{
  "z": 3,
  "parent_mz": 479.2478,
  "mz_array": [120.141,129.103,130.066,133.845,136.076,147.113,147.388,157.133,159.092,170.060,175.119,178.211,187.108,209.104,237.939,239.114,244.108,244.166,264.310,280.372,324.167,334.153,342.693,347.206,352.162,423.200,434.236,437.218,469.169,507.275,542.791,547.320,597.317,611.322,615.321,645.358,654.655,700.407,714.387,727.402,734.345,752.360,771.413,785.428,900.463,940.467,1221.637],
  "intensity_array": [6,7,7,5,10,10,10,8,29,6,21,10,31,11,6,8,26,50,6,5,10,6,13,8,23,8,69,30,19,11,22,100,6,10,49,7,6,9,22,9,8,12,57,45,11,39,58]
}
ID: DVHALDTHLSTAR
Confidence in the match: 0.99
PTMs: none
Molecular formula: C60H98N20O21
Monoisotopic mass: 1434.7215 Da
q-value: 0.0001
Protein match: Protein purity of essence (LOC113494523, A0A7E5VK81)
Residues: 3295-3307
Species: Trichoplusia ni
Measured neutral mass: 1434.722 Da
Order taken from the database: D1-V2, T11-A12
Assignments: 175.12 y1; 187.11 a2; 209.10 HA internal; 239.11 TH internal; 324.17 a3; 334.15 b3-H2O; 342.69 y6 2+; 347.21 y3; 352.16 b3; 423.20 b4; 434.24 y4; 437.22 HALD internal; 507.28 y9 2+; 542.79 y10 2+; 547.32 y5; 611.32 y11 2+; 734.35 b7-H2O; 752.36 b7; 785.43 y7; 900.46 y8; 1221.64 y11

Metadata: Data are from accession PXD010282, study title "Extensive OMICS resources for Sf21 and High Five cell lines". The study's record names Spodoptera frugiperda and Trichoplusia ni. Recorded for this sample: strain: High Five; material: cells; extract: tryptic peptides, high pH reversed-phase prefractionated; method: MaxQuant Andromeda peak list, HCD FTMS. The protein sample was treated with trypsin for digestion. The software merged each recognised isotope cluster into one peak at charge 1.